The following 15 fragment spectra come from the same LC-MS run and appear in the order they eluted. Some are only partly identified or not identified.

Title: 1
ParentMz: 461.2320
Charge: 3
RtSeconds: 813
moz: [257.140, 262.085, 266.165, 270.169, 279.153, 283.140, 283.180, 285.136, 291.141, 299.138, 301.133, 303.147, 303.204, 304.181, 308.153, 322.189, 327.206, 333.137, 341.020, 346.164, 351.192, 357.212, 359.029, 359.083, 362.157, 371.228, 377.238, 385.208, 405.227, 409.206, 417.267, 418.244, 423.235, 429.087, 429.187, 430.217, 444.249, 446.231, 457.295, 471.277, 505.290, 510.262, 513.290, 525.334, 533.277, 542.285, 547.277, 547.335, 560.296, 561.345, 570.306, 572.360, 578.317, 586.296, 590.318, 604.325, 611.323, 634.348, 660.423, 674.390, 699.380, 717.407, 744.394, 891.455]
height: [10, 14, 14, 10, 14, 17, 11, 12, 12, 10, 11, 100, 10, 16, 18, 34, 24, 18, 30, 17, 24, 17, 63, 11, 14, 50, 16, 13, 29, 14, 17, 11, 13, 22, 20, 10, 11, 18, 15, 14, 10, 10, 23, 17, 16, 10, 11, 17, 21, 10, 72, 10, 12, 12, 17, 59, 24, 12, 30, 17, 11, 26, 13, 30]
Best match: M[Oxidation]NTKPSHGPIHF (60%)
Assigned peaks: b2 262.085, y2-H2O 285.136, b3-CH4SO 299.138, y2 303.147, int TKP 327.206, int HGPI 405.227, y8++ 446.231, y4 513.290, y5 570.306, b6-CH4SO 611.323, y8 891.455

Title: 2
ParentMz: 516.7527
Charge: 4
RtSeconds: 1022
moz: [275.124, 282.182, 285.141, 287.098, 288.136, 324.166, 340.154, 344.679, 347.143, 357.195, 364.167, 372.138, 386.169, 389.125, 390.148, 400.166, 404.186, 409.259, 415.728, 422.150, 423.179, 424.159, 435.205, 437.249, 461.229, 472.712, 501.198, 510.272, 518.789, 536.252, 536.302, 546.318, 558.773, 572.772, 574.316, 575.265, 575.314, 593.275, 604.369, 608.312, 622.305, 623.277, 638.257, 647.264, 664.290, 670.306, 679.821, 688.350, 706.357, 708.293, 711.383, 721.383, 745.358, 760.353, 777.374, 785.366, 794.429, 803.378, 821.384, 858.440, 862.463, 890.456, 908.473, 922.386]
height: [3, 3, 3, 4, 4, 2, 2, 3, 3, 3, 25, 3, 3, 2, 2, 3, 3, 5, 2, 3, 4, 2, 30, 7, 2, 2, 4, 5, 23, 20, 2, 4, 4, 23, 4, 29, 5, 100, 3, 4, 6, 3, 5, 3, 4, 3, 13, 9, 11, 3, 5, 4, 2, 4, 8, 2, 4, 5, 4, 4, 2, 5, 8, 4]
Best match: ISVHHFHGNN[Deamidated]VDLGTAC[Carbamidomethyl]GK (55%); or ISVHHFHGN[Deamidated]NVDLGTAC[Carbamidomethyl]GK (40%)
Organism: Hordeum vulgare
Assigned peaks, assuming the first: int HH 275.124, b3-H2O 282.182, int GNN[Deamidated] 287.098, y6-H2O++ 288.136, int SVH 324.166, y7-H2O++ 344.679, y3-NH3 347.143, y3 364.167, int GNN[Deamidated]V 386.169, int GTAC[Carbamidomethyl] 390.148, a4 409.259, int HGNN[Deamidated] 424.159, y4 435.205, b4 437.249, int SVHH 461.229, y5 536.252, a5 546.318, b10++ 572.772, b5 574.316, y11++ 575.265, y6 593.275, b11++ 622.305, b12++ 679.821, y7-H2O 688.350, y7 706.357, b6 721.383, y8-H2O 803.378, y8 821.384, b7 858.440

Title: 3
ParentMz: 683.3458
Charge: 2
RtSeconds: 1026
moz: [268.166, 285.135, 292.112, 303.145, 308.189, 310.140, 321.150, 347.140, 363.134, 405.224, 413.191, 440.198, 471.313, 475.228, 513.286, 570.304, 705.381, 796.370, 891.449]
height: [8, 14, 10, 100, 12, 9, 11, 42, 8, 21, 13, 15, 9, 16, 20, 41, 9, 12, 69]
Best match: MNTKPSHGPIHF (85%)
Calculated mass: 1364.6659 Da; Matched intensity: 78%; Bonds covered: 5 of 11; Termini: one end was not made by the enzyme; Order not shown by the fragments: M1-T3, P5-H7, P9-I10, H11-F12
Assigned peaks: int GPI 268.166, y2-H2O 285.135, y2 303.145, b3 347.140, int HGPI 405.224, b4 475.228, y4 513.286, y5 570.304, b7 796.370, y8 891.449

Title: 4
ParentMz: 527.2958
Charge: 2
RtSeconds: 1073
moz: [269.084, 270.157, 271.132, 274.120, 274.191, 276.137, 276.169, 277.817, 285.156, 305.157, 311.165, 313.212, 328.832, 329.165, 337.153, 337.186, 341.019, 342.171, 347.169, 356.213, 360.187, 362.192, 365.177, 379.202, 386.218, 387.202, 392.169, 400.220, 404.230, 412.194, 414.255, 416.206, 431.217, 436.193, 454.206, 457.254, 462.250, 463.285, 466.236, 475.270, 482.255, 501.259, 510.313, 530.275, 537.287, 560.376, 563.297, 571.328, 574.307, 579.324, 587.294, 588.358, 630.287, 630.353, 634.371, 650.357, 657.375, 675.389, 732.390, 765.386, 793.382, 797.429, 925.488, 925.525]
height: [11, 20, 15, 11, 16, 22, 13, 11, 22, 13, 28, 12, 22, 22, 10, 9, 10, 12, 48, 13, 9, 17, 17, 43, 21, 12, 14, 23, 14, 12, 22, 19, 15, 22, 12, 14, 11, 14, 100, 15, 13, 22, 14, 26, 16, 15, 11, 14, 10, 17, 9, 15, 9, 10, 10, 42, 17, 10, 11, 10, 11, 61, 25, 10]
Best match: KQFAISMTK (99%)
Calculated mass: 1052.5689 Da; Matched intensity: 36%; Bonds covered: 6 of 8; Termini: one end was not made by the enzyme; Order not shown by the fragments: M7-K9
Assigned peaks: y3 379.202, b3-H2O 386.218, b3-NH3 387.202, b3 404.230, b4-H2O 457.254, y4 466.236, b4 475.270, b5-NH3 571.328, y5 579.324, b5 588.358, y6 650.357, b6-H2O 657.375, b6 675.389, y7 797.429, y8 925.488

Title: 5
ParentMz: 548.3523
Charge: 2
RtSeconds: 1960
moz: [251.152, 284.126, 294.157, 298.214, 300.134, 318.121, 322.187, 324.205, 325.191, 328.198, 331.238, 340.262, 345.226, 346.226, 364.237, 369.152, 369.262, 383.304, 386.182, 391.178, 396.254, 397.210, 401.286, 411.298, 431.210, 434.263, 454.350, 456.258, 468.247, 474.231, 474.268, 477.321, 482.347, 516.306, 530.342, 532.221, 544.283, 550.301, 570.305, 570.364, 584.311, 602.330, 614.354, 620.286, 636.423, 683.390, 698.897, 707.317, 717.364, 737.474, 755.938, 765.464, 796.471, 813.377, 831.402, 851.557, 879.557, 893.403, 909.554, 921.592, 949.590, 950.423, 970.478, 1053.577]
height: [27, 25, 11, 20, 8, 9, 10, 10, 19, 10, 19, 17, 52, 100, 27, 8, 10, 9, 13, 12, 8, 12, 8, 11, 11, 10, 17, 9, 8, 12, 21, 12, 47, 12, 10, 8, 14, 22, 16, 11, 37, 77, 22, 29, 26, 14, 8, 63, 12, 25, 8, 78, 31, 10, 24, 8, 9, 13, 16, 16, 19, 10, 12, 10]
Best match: RLVLPGELAK (98%)
Calculated mass: 1094.6812 Da; Matched intensity: 22%; Bonds covered: 5 of 9; Termini: one end was not made by the enzyme; Order not shown by the fragments: R1-V3, P5-G6, L8-A9
Assigned peaks: y3 331.238, b3 369.262, a4 454.350, b4 482.347, y6 614.354, b6 636.423, a7 737.474, b7 765.464, a9 921.592, b9 949.590

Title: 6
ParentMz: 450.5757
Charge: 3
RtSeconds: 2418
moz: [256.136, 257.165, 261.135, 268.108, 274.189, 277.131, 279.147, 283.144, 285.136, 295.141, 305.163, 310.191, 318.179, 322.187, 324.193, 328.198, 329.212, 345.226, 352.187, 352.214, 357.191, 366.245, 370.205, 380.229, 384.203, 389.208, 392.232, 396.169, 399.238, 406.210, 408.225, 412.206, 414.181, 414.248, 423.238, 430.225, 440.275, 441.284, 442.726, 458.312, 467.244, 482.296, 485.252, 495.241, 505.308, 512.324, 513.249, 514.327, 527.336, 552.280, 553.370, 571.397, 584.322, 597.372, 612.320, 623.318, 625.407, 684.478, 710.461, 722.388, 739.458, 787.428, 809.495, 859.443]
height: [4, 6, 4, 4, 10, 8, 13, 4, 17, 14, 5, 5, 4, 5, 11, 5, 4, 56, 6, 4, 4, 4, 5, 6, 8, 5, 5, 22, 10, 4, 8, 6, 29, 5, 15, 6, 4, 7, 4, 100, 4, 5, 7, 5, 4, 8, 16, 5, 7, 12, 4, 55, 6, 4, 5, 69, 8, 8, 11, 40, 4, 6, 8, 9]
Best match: IVEFHVAETFR at M+2 (90%)
Calculated mass: 1346.6983 Da; Matched intensity: 34%; Bonds covered: 6 of 10; Order not shown by the fragments: I1-F4, F10-R11
Assigned peaks: y2-NH3 305.163, y2 322.187, b3-H2O 324.193, int FHV 384.203, int EFH-H2O 396.169, y3-NH3 406.210, int EFH 414.181, y3 423.238, y7++ 430.225, y8-NH3++ 495.241, int VEFH 513.249, y4 552.280, y5 623.318, y6 722.388, y7 859.443

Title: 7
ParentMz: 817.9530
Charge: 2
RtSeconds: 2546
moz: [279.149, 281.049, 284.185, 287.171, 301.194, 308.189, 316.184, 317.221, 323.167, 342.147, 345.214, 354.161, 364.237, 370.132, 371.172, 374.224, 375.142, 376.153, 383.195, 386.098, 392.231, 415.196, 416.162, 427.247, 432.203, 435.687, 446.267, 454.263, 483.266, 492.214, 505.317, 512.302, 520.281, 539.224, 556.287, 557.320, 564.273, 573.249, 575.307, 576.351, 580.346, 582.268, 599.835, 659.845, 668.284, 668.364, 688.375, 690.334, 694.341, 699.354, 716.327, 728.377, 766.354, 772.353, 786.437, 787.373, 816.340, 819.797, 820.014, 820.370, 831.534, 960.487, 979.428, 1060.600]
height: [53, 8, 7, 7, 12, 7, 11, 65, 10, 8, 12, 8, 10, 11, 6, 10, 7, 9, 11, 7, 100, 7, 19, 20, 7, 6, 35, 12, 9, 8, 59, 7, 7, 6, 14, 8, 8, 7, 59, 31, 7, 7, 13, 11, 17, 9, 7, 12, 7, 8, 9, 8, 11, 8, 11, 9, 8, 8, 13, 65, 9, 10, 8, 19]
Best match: [Formyl]-HLLLAVRNDEELGK (70%)
Assigned peaks: b2 279.149, y3 317.221, a3 364.237, b3-H2O 374.224, b3 392.231, y4 446.267, b4 505.317, y5 575.307, b5 576.351, b11++ 659.845, y6 690.334, b7 831.534, y8 960.487, b9 1060.600

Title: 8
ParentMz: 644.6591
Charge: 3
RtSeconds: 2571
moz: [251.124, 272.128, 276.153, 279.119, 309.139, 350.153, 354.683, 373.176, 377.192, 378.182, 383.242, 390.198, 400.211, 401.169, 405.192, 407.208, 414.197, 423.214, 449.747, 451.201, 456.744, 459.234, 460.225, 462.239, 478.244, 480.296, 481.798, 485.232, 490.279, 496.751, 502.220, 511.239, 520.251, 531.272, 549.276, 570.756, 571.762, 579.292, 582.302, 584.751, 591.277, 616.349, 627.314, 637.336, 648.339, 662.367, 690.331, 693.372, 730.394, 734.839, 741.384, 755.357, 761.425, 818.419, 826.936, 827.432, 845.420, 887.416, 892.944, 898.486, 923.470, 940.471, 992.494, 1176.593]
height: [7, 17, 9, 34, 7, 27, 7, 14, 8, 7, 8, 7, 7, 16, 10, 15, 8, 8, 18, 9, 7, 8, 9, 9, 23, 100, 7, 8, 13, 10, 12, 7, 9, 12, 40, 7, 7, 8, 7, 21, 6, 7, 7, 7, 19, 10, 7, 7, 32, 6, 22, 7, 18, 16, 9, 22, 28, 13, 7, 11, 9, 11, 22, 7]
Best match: FMATPHAALFDSYPHVK (99%)
Calculated mass: 1930.9400 Da; Matched intensity: 47%; Bonds covered: 11 of 16; Termini: one end was not made by the enzyme; Order not shown by the fragments: P5-A7, S12-Y13, H15-K17
Assigned peaks: a2 251.124, b2 279.119, b3 350.153, y3 383.242, b8-H2O++ 405.192, int ATPH 407.208, b8++ 414.197, y7++ 423.214, b4 451.201, y4 480.296, int PHAAL 490.279, y8++ 496.751, y6 730.394, y13++ 741.384, y15-H2O++ 818.419, y15++ 827.432, y7 845.420, y16++ 892.944, b9 940.471, y8 992.494, y10 1176.593

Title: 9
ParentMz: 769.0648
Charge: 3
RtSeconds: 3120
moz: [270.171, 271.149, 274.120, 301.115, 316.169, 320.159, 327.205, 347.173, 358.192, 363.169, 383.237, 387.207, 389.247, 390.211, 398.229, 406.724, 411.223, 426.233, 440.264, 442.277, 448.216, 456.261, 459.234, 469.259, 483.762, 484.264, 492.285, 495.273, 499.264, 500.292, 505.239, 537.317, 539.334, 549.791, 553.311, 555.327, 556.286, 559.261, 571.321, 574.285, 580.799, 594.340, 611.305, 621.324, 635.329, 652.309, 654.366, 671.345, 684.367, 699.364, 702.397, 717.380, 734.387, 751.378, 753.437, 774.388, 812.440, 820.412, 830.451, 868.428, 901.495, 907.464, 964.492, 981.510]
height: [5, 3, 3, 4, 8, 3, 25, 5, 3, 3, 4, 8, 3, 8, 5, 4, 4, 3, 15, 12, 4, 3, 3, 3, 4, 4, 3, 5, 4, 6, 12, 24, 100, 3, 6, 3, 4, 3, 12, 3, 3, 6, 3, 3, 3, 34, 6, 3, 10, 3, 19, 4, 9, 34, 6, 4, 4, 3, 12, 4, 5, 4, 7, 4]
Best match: MLAAILRDN[Deamidated]GVDAGGVVFDSGAR (70%)
Assigned peaks: int DAGG 301.115, b3 316.169, b4 387.207, y4 390.211, b5 500.292, y5 505.239, y6 652.309, b13++ 671.345, y7 751.378, y9 907.464, y10 964.492

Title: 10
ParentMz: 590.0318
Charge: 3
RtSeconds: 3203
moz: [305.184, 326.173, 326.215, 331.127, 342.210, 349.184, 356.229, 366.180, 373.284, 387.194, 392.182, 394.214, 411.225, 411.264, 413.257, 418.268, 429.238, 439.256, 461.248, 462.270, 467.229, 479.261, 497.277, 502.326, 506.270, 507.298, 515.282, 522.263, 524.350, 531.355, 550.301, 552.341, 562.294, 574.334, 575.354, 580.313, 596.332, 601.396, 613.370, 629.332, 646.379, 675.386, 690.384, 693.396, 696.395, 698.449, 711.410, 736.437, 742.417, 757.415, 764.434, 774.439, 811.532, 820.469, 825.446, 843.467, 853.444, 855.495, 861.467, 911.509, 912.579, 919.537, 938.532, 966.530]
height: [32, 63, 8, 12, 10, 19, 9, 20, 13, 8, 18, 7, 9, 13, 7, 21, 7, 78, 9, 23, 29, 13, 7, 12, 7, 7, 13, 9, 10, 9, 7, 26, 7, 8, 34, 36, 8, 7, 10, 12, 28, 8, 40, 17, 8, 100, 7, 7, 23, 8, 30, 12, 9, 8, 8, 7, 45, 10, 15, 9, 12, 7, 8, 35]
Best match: INKGTVEITIPVELIK at M+1 (99%)
Calculated mass: 1766.0553 Da; Matched intensity: 36%; Bonds covered: 10 of 15; Order not shown by the fragments: I1-K3, T5-V6, L14-K16
Assigned peaks: int PVE 326.173, b3 356.229, y3 373.284, int TIPV 411.264, b4 413.257, int IPVE 439.256, b5-NH3 497.277, y4 502.326, int PVELI 552.341, y5 601.396, b6 613.370, y6 698.449, b7 742.417, y7 811.532, b8 855.495, y8 912.579, b9-H2O 938.532

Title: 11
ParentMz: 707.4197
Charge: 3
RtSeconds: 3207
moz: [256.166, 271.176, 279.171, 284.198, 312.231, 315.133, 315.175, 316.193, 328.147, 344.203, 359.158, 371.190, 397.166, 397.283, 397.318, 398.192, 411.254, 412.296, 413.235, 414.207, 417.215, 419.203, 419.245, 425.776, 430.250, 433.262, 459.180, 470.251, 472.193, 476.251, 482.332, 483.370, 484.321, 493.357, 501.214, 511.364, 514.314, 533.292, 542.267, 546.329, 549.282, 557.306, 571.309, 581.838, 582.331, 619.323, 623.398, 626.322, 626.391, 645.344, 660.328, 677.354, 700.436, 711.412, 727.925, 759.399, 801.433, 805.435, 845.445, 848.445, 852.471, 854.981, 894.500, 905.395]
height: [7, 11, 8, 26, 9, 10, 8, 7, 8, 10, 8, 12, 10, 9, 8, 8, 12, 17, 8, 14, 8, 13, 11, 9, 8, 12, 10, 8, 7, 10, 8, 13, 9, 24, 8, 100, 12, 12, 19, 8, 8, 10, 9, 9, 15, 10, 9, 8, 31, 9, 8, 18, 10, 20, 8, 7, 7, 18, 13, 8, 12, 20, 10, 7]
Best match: GLIKVN[Deamidated]GAPIELIRPEMLR (80%)
Assigned peaks: y2-NH3 271.176, b3 284.198, b4 412.296, y3 419.245, a5 483.370, b5-H2O 493.357, b5 511.364, y8++ 514.314, b6 626.391, y5 645.344, y6 801.433, y14++ 805.435, y15++ 854.981

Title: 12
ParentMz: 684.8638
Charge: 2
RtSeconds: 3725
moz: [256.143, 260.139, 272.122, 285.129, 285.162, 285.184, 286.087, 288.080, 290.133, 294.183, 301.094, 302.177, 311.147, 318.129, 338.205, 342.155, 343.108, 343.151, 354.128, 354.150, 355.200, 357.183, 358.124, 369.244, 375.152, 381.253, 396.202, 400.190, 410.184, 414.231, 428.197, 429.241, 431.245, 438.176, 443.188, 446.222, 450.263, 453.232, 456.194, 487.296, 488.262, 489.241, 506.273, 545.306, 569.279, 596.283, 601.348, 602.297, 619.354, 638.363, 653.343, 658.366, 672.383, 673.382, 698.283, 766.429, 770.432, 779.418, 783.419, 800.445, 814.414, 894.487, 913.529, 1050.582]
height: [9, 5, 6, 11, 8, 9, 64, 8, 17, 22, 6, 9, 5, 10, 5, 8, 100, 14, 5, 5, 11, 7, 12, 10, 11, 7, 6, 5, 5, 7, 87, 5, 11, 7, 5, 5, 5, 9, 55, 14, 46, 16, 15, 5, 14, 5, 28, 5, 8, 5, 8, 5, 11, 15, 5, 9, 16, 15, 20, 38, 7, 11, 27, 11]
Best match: WMGVGALFPFSR at M+1 (90%)
Calculated mass: 1366.6856 Da; Matched intensity: 15%; Bonds covered: 6 of 11; Order not shown by the fragments: W1-M2, G5-A6, P9-R12
Assigned peaks: a2 290.133, b2 318.129, b3 375.152, y4-H2O 488.262, y4 506.273, y5 653.343, y6 766.429, y8 894.487, y10 1050.582

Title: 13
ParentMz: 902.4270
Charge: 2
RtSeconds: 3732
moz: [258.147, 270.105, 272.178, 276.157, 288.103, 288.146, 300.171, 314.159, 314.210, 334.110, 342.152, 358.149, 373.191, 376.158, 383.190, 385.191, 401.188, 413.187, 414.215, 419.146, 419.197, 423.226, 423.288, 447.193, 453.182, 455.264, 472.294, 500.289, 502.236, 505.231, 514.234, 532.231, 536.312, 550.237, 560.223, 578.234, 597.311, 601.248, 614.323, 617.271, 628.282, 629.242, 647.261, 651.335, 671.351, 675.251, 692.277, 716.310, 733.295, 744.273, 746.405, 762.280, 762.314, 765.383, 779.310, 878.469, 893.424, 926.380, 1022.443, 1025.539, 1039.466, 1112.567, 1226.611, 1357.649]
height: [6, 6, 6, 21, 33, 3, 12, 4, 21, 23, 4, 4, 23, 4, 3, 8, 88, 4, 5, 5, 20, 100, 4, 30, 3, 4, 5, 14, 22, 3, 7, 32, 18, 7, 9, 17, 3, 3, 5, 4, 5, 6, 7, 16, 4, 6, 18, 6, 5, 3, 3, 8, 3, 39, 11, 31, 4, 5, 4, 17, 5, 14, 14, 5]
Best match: [Formyl]-AM[Oxidation]SIMNSFINDIFEK (75%)
Assigned peaks: y2-H2O 258.147, y2 276.157, b3 334.110, a4 419.197, y3 423.226, b4 447.193, int DIFE 505.231, b5-CH4SO 514.234, y4 536.312, a5 550.237, b5-H2O 560.223, b5 578.234, b6-CH4SO 628.282, y5 651.335, b6-NH3 675.251, b6 692.277, b7-NH3 762.280, y6 765.383, b7 779.310, y7 878.469, precursor-H2O++ 893.424, b8 926.380, b9-NH3 1022.443, y8 1025.539, b9 1039.466, y9 1112.567, y10 1226.611, y11 1357.649

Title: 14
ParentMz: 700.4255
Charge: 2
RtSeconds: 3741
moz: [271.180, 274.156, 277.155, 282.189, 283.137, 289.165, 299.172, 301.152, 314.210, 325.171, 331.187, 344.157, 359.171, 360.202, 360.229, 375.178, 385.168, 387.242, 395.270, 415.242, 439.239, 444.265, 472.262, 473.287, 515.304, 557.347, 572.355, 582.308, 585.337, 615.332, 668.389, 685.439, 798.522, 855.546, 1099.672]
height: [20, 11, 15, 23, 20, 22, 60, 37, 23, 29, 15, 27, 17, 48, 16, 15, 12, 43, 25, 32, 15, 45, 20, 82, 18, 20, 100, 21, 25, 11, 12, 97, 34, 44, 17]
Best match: GALGPFGLLVLANR at M+2 (99%)
Calculated mass: 1396.8191 Da; Matched intensity: 53%; Bonds covered: 8 of 13; Order not shown by the fragments: G1-G4, P5-F6, N13-R14
Assigned peaks: a4 271.180, y2 289.165, b4 299.172, int GPFG 359.171, y3 360.202, y4 473.287, y5 572.355, b7-H2O 582.308, y6 685.439, y7 798.522, y8 855.546, y10 1099.672

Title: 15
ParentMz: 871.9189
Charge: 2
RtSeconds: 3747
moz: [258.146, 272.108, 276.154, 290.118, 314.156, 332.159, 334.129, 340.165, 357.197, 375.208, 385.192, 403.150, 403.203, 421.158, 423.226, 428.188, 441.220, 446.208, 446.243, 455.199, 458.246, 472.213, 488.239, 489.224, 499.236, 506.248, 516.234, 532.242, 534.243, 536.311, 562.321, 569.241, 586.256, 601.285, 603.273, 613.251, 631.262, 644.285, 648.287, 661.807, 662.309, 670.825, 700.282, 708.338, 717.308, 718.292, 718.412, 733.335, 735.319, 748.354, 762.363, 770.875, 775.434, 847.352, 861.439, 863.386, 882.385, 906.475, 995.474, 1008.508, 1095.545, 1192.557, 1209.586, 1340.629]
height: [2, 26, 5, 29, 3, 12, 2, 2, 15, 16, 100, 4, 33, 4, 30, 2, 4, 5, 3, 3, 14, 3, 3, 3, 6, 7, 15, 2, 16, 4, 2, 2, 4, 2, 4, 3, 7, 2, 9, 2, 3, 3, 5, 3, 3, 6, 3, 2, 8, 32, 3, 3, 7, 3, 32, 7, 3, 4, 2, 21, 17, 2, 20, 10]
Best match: AMSIMNSFIN[Ammonia-loss]DIFEK (75%)
Assigned peaks: y2-H2O 258.146, b3-H2O 272.108, y2 276.154, b3 290.118, a4 375.208, b4-H2O 385.192, b4 403.203, y3 423.226, int SIMN 446.208, a5 506.248, b5-H2O 516.234, b5 534.243, y4 536.311, b6-NH3 631.262, b6 648.287, y11-H2O++ 661.807, y11-NH3++ 662.309, b7-H2O 717.308, b7-NH3 718.292, b7 735.319, y6 748.354, y13-NH3++ 762.363, y13++ 770.875, y7 861.439, b8 882.385, b9 995.474, y8 1008.508, y9 1095.545, y10-NH3 1192.557, y10 1209.586, y11 1340.629

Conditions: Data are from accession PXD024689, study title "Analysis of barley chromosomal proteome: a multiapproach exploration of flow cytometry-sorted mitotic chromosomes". The sample is from Hordeum vulgare. The study characterises the proteome of barley mitotic metaphase chromosomes purified by flow cytometric sorting, testing several nuclease-assisted protein extraction and peptide fractionation protocols. Enrichment of chromosomal proteins was assessed against the original root-tip homogenate and the chromosome-depleted fraction. Formaldehyde-fixed flow-sorted chromosomes were decrosslinked by heat, DNA digested by nuclease, proteins digested with trypsin in-gel or in-solution, peptides fractionated by SCX or reversed-phase microgradient, then nanoLC-MS/MS on a maXis UHR-Q-TOF, top-5 data-dependent CID. Sample conditions: strain: Morex. Protease used: trypsin. Analysis was carried out on maXis.